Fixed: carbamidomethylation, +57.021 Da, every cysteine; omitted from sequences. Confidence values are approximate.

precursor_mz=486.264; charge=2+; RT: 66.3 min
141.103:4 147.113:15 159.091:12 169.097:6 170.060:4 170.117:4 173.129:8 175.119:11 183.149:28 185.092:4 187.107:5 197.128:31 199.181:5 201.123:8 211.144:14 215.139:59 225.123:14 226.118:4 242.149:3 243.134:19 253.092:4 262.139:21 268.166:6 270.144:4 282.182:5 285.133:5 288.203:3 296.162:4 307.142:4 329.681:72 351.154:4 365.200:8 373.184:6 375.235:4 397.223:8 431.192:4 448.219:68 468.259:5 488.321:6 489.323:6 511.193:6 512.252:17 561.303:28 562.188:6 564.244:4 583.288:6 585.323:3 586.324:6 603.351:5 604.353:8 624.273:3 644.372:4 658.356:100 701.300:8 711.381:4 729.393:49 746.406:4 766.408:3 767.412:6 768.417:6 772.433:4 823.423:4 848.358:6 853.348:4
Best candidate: Q[Deamidated]LAPIWDK (confident, 99%)
Mods: deamidation on Q1 | Molecular formula: C46H70N10O13 | Bond coverage: 6 of 7 | Protein match: Protein disulfide-isomerase (P4HB, P07237) | Protein positions: 402-409 | Species: Homo sapiens | Measured neutral mass: 970.513 Da | Stretches of unproven order: Q1-L2
Annotated peaks:
- 141.103: AP-CO internal
- 147.113: y1+
- 159.091: immonium W
- 169.097: AP internal
- 183.149: PI-CO internal
- 211.144: PI internal
- 215.139: a2+
- 225.123: b2-H2O+
- 243.134: b2+
- 262.139: y2+
- 282.182: LAP internal
- 296.162: b3-H2O+
- 329.681: y5++
- 365.200: y6++
- 397.223: PIW internal
- 431.192: y3-NH3+
- 448.219: y3+
- 468.259: APIW internal
- 512.252: PIWD internal
- 561.303: y4+
- 658.356: y5+
- 711.381: y6-H2O+
- 729.393: y6+

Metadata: Organism of origin: Homo sapiens. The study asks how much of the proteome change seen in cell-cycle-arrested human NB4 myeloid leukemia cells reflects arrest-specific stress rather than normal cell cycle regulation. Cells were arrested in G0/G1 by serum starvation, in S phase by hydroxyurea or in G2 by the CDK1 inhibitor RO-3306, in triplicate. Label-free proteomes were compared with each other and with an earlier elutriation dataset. Proteolysis: trypsin. Spectra were acquired by HCD fragmentation.